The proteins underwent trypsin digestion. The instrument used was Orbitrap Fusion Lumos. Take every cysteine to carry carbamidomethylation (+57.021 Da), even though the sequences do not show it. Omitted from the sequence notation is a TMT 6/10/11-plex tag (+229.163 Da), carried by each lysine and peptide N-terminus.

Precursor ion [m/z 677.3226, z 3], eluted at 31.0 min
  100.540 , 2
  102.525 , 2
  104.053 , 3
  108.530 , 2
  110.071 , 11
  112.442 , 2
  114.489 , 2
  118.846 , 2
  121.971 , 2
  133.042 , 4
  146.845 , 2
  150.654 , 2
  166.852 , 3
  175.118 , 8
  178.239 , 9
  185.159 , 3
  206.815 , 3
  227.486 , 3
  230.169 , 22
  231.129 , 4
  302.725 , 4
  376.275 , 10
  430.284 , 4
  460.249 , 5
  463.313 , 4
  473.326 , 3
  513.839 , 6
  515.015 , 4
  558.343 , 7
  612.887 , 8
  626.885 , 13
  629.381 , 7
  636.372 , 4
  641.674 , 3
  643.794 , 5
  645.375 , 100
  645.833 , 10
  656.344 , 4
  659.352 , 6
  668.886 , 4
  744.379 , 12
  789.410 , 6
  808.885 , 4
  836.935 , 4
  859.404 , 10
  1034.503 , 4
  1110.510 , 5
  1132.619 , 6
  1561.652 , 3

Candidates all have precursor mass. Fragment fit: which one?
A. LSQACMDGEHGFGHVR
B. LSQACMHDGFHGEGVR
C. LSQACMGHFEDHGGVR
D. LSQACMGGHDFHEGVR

Answer: D
Matched b and y ion counts: 6 for A, 7 for B, 6 for C and 11 for D.

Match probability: 99%
Fragment ions: 104.053 [immonium M], 110.071 [immonium H], 133.042 [immonium C(cam)], 175.118 [y1], 230.169 [cleaved tag], 430.284 [b2], 460.249 [y4], 558.343 [b3], 629.381 [b4], 643.794 [b10^2], 744.379 [y6], 789.410 [b5], 859.404 [y7], 1034.503 [b8], 1110.510 [y10]